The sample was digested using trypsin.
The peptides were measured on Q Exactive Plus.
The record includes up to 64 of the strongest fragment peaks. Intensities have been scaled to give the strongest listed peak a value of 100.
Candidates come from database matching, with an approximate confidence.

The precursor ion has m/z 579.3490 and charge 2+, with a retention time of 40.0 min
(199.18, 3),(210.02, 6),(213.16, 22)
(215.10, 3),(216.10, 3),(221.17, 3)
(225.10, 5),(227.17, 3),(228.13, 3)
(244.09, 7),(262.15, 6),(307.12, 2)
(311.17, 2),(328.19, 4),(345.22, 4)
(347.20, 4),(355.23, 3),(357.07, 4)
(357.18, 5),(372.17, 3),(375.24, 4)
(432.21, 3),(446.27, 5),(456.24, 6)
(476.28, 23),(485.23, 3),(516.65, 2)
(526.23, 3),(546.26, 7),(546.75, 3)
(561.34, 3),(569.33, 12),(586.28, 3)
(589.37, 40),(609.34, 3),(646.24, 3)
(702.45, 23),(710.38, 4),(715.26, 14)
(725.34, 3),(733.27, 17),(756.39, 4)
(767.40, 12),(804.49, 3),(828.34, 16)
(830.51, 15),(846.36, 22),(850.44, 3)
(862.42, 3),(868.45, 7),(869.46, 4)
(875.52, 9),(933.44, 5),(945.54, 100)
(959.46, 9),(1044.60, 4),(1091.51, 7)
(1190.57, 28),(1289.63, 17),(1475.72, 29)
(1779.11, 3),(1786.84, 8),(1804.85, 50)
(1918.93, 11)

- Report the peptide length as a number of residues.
  10 residues long.

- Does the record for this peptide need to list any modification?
  No modification to report.

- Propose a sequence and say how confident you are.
  LVDQLLTLSR (0.99)

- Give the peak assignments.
  262.15 is y2 +SR; 375.24 is y3 +L; 476.28 is y4 +T; 589.37 is y5 +L; 702.45 is y6 +L; 830.51 is y7 +Q; 945.54 is y8 +D; 1044.60 is y9 +V; 213.16 is b2 +LV; 328.19 is b3 +D; 456.24 is b4 +Q; 569.33 is b5 +L; 199.18 is int(LL-CO); 215.10 is int(VD); 216.10 is int(DQ-CO); 227.17 is int(LL); 244.09 is int(DQ); 355.23 is int(QLL); 357.18 is int(DQL)

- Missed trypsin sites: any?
  No missed cleavages.